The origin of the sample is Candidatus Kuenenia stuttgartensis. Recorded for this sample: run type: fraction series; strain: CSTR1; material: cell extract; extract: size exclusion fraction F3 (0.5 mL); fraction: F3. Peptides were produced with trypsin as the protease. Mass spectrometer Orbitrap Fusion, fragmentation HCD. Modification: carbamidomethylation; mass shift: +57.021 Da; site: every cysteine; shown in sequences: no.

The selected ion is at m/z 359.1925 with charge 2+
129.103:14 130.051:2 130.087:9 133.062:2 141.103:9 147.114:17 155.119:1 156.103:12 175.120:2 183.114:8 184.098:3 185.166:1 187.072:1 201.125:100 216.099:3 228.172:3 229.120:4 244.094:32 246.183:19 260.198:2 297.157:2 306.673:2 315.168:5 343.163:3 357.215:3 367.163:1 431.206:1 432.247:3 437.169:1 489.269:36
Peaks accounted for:
- y1-H2O, 129.103
- y1-NH3, 130.087
- y1, 147.114
- internal GE, 187.072
- a2, 201.125
- y2-H2O, 228.172
- b2, 229.120
- internal GGE, 244.094
- y2, 246.183
- a4, 315.168
- b4, 343.163
- y3-H2O, 357.215
- y4, 432.247
- y5, 489.269
Best hit: DIGGEVK
Est. probability: 99%
Runners-up: -
Elemental formula: C30H52N8O12 | Bonds covered: 5 of 6 | Protein: Glutamate synthase (NADPH) large chain (KsCSTR_24380, Q1Q3W5) | Residues: 227-233 | Protein's organism: Kuenenia stuttgartiensis | Neutral mass: 716.370 Da | Order not shown by the fragments: D1-I2